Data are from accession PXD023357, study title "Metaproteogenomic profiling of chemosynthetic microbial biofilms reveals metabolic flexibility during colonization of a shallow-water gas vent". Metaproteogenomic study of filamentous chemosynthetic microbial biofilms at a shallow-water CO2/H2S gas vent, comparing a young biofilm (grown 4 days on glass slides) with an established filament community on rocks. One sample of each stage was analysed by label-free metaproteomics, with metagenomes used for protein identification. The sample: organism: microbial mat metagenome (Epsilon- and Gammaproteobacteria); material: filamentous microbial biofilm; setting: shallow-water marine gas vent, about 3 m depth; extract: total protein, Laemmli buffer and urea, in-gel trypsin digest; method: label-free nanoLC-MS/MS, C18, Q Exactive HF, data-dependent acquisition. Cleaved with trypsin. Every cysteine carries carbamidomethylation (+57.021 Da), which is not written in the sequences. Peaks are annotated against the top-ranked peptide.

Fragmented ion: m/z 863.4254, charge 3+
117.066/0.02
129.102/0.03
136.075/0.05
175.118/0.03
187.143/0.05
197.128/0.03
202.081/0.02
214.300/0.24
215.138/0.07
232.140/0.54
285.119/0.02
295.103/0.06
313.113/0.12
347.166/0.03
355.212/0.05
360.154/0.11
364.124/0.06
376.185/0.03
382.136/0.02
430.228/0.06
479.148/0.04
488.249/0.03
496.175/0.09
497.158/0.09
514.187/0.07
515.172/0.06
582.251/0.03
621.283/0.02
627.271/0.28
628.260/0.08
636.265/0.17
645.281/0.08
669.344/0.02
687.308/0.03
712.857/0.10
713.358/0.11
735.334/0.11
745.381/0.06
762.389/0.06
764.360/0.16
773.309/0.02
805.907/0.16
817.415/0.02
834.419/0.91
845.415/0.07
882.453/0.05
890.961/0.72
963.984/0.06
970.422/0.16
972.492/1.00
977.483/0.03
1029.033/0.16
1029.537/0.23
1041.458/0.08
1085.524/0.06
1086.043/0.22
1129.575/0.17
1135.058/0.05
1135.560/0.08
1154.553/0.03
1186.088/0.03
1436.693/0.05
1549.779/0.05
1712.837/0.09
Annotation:
- imm Y, 136.075
- y1+, 175.118
- LT-CO internal, 187.143
- LT-H2O internal, 197.128
- SN internal, 202.081
- LT internal, 215.138
- y2+, 232.140
- b4-H2O+, 313.113
- y3+, 347.166
- b6-H2O+, 514.187
- b6-NH3+, 515.172
- b7-H2O+, 627.271
- b7-NH3+, 628.260
- b7+, 645.281
- y12++, 669.344
- y13++, 712.857
- y13++ 13C, 713.358
- y7+, 745.381
- y14++, 762.389
- y15++, 805.907
- y16++, 834.419
- y17-NH3++, 882.453
- y17++, 890.961
- y18-NH3++, 963.984
- y18++, 972.492
- y19++, 1029.033
- y19++ 13C, 1029.537
- y21++, 1129.575
Match: EGGSSNIYLGSVSSSYVRPLTSN(+0.98)GR (prob. 99%)
Elemental formula: C109H174N32O41
Intensity explained: 68%
Bond coverage: 13 of 24
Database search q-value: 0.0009
Observed mass: 2587.254 Da